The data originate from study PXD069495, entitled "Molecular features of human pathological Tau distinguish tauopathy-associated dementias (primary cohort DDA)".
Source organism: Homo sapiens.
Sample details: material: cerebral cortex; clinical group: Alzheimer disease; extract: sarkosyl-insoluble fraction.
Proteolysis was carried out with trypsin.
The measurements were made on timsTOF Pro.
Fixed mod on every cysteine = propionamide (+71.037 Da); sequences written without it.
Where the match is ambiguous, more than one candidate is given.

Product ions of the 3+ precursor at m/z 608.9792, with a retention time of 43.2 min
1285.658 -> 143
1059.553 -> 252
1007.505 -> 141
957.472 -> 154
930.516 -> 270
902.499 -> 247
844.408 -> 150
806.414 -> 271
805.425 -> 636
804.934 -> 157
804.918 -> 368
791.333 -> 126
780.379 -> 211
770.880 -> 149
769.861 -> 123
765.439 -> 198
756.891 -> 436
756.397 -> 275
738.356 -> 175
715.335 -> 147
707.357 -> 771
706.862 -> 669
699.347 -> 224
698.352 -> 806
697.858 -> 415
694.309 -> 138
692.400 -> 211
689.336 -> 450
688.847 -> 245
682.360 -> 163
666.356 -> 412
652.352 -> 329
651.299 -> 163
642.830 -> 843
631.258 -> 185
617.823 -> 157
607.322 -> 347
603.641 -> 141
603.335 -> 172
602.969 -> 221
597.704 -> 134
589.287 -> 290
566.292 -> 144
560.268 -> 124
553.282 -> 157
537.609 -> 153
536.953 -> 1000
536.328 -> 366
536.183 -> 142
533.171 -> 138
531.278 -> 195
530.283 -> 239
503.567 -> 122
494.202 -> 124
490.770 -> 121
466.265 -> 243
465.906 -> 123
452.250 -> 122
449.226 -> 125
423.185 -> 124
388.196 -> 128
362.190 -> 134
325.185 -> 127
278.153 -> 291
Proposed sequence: DTPVQASSHHLFVQMK [confident, 99%]
PTMs: none; Formula: C80H125N23O24S; Calculated monoisotopic mass: 1823.8989 Da; Precursor error: +9.3 ppm; Explained intensity: 41%; Neutral mass: 1823.916 Da
Fragment matches: y14^3 at 536.953; y11^2 at 642.830; y12-NH3^2 at 698.352; y12^2 at 706.862; y14^2 iso1 at 805.425; y12-H2O^2 at 697.858; y14^2 at 804.918; y10^2 at 607.322; y5 at 652.352; y2 at 278.153; y13^2 at 756.397; y7 at 902.499; b7 at 699.347; precursor-H2O^3 at 602.969; y6 at 765.439